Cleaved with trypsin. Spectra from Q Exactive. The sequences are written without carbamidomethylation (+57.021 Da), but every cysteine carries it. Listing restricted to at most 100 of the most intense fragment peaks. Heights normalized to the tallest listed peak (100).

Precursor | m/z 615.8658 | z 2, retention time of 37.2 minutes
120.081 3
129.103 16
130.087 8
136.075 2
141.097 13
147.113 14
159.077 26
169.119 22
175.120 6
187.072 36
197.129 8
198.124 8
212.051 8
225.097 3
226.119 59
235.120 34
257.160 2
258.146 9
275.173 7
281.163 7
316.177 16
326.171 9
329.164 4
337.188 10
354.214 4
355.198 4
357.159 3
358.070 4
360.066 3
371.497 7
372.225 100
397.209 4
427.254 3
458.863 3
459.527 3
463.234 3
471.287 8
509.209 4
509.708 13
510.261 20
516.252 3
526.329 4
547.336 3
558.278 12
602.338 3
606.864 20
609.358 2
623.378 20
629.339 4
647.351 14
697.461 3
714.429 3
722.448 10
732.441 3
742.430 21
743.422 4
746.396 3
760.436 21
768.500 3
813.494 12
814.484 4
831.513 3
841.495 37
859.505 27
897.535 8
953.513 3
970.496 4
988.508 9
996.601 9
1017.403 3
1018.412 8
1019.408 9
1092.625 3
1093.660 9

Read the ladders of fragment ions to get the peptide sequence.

The precursor m/z of 615.8658 at charge 2+ translates to a neutral mass of 1229.717 Da.

The y series is read from the C-terminus and starts from water plus a proton (19.018):
y1 147.113: +128.095 = K
y2 275.173: +128.060 = Q
y3 372.225: +97.052 = P
y? 697.461: +325.236 = residues not identified by this step
y? 768.500: +71.039 = A
y? 897.535: +129.035 = E
y? 996.601: +99.066 = V
y? 1093.660: +97.059 = P
MH+ - last y ion: 137.06 = H

b fragments, read from the N-terminus, starting with one proton (1.007):
b2 235.120: +234.113 = tentatively A + Y, or F + S, or H + P, order unknown
b4 463.234: +228.114 = tentatively D + L/I, or E + V, order unknown
b6 647.351: +184.117 = tentatively A + L/I, order unknown
b7 760.436: +113.085 = L/I
b8 859.505: +99.069 = V
Difference between MH+ less water and the last b ion: 353.21 = residues not identified by this step

From b 647.351, y 697.461 and the neutral mass: 113.08 = L/I

The peptide HPVEALLVPQK is the match, with a theoretical mass of 1229.713 Da. These steps cannot tell L from I.

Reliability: confident, 99%
Fragment matches: 129.10 = y1-H2O | 130.09 = y1-NH3 | 147.11 = y1 | 197.13 = int PV | 198.12 = int PQ-CO | 226.12 = int PQ | 235.12 = b2 | 257.16 = y2-H2O | 258.15 = y2-NH3 | 275.17 = y2 | 316.18 = b3-H2O | 326.17 = int PVE | 354.21 = y3-H2O | 355.20 = y3-NH3 | 372.23 = y3 | 397.21 = int PVEA | 427.25 = int EALL | 463.23 = b4 | 516.25 = b5-H2O | 547.34 = y10++ | 606.86 = p-H2O++ | 623.38 = int PVEALL | 629.34 = b6-H2O | 647.35 = b6 | 697.46 = y6 | 732.44 = a7 | 742.43 = b7-H2O | 760.44 = b7 | 768.50 = y7 | 831.51 = a8 | 841.50 = b8-H2O | 859.51 = b8 | 897.54 = y8 | 996.60 = y9 | 1093.66 = y10